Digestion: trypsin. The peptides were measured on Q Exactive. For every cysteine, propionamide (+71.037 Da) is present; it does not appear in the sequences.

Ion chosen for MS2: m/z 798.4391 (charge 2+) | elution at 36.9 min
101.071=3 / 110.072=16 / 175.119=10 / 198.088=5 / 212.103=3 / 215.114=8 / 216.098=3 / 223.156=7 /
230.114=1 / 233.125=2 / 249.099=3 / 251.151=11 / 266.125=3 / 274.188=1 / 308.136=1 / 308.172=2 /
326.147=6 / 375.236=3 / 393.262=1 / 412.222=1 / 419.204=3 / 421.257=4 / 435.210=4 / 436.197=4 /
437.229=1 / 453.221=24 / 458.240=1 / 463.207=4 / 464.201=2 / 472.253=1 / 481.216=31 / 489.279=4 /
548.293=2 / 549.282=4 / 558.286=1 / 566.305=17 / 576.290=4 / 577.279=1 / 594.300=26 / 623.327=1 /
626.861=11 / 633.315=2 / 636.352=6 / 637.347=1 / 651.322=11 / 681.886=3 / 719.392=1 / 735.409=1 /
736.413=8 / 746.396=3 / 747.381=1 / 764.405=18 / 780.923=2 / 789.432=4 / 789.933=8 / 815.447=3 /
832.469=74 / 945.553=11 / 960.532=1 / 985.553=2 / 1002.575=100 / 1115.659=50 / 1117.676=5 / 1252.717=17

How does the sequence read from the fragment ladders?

The precursor's neutral mass is 1594.864 Da, given m/z 798.4391 and charge 2+.

y ions in order from the C-terminus, measured from water plus a proton (19.018):
y1 175.119: +156.101 = R
y2 274.188: +99.069 = V
y3 375.236: +101.048 = T
y4 489.279: +114.043 = N
y5 636.352: +147.073 = F
y6 735.409: +99.057 = V
y7 832.469: +97.060 = P
y8 945.553: +113.084 = L/I
y9 1002.575: +57.022 = G
y10 1115.659: +113.084 = L/I
y11 1252.717: +137.058 = H
Mass difference, last y ion to MH+: 343.15 = an unread stretch

b series from the N-terminal end, starting value H+ (1.007):
b 216.098: +215.091 = a gap that fits N + T, or Q + S (order open)
b 481.216: +265.118 = a gap that fits H + Q (order open)
b 594.300: +113.084 = L/I
b 651.322: +57.022 = G
b 764.405: +113.083 = L/I
b 960.532: +196.127 = a gap that fits P + V (order open)

The complement of y 1252.717 lies 128.06 from b 216.098: Q

Together the steps give [gap 215.091]QHLGLPVFNTVR, with each open stretch written as its mass. L is written for L/I.

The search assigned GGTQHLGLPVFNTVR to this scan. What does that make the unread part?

GGT weighs 215.091, for the gap of 215.091.
The peptide's calculated mass is 1594.858 Da.

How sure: 99%
Fragment matches: y1 at 175.119, y2 at 274.188, y3 at 375.236, y4 at 489.279, y5 at 636.352, y6 at 735.409, y7 at 832.469, y8 at 945.553, y9 at 1002.575, y10 at 1115.659, y11 at 1252.717, y11^2 at 626.861, b3 at 216.098, b5 at 481.216, b6 at 594.300, b7 at 651.322, b8 at 764.405, b10 at 960.532, y4-NH3 at 472.253, y7-NH3 at 815.447, y9-NH3 at 985.553, y12-H2O^2 at 681.886, b3-H2O at 198.088, b4-H2O at 326.147, b5-H2O at 463.207, b6-H2O at 576.290, b6-NH3 at 577.279, b7-H2O at 633.315, b8-H2O at 746.396, b8-NH3 at 747.381, a5 at 453.221, a6 at 566.305, a7 at 623.327, a8 at 736.413, parent-H2O^2 at 789.432, int(TQ-H2O) at 212.103, int(HL-CO) at 223.156, int(TQ) at 230.114, int(HL) at 251.151, int(QH) at 266.125, int(HLG) at 308.172, int(HLGL) at 421.257, int(PVFN) at 458.240, Imm-Q at 101.071, Imm-H at 110.072, parent-H2O^2 M+1 at 789.933